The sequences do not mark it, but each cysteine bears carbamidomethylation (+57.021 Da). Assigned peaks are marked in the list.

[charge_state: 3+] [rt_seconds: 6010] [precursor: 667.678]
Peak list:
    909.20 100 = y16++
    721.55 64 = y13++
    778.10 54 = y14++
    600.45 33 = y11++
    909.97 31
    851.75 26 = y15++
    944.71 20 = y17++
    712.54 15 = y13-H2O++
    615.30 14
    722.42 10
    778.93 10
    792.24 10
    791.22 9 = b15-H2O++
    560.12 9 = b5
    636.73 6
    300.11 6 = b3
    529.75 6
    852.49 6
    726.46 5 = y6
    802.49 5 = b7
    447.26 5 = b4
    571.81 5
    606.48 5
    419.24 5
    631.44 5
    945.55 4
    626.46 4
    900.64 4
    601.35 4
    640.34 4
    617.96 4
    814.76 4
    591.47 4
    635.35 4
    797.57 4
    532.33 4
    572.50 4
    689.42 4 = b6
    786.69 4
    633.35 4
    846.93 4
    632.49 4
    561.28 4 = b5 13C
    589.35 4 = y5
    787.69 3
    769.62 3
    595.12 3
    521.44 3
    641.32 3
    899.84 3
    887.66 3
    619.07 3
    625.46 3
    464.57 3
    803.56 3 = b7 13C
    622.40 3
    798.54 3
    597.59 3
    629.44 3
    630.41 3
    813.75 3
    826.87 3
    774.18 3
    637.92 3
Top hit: LADFIEIGTLMAHDALDR
Conf.: confident, 99%
Not ruled out: -
Modifications: none; Chemical formula: C88H141N23O28S; Calculated monoisotopic mass: 2000.0037 Da; Share of listed intensity explained: 60%; Bonds covered: 9 of 17; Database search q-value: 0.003; Measured neutral mass: 2000.012 Da; Stretches of unproven order: G8-A12, D14-R18

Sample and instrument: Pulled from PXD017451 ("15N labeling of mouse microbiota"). Experimental condition: organism: Mus musculus gut microbiota; material: stool; treatment: 15N-labelled diet; mixture: labelled sample plus unlabelled day 0 reference. The protease used was trypsin. Data were collected with CID fragmentation on LTQ Orbitrap Elite. The fragment scans are low resolution (about ±0.5 m/z).